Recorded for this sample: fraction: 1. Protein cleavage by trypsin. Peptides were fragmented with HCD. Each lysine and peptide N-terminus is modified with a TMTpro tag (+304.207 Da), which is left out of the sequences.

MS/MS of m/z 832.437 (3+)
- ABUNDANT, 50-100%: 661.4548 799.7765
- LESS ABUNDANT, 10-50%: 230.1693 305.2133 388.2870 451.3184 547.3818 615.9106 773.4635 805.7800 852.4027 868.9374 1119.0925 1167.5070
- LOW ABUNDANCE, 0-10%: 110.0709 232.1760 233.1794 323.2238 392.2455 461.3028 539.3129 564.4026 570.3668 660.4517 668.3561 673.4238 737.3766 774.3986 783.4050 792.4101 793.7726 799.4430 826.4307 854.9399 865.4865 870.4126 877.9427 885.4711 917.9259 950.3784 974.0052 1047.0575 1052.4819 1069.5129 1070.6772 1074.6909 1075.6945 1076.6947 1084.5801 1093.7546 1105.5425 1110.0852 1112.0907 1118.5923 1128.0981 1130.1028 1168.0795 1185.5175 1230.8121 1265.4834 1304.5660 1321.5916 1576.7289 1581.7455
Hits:
1. SFES(ph)DAEDHKPLK, probability 0.99
PTMs: phosphorylation on S4
Backbone bonds with an ion: 10 of 12
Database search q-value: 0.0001
Stretches of unproven order: S4-D5, A6-E7
Matched peaks:
mz,ion
799.7765,prec-H3PO4 3+
661.4548,y3
615.9106,y5 2+
1167.5070,b8-H3PO4
451.3184,y1
868.9374,b10-H3PO4 2+
305.2133,cleaved tag
852.4027,b5-H3PO4
773.4635,y8 2+
547.3818,y4 2+
392.2455,b1
668.3561,b3
1304.5660,b9-H3PO4
673.4238,y6 2+
570.3668,internal-HK
1052.4819,b7-H3PO4
737.3766,b4-H3PO4
539.3129,b2
1093.7546,y4
1265.4834,b8
564.4026,y2
865.4865,y10-H3PO4 2+
1230.8121,y5
826.4307,prec-H2O 3+
974.0052,b12-H3PO4 2+
110.0709,imm(H)
917.9259,b10 2+
950.3784,b5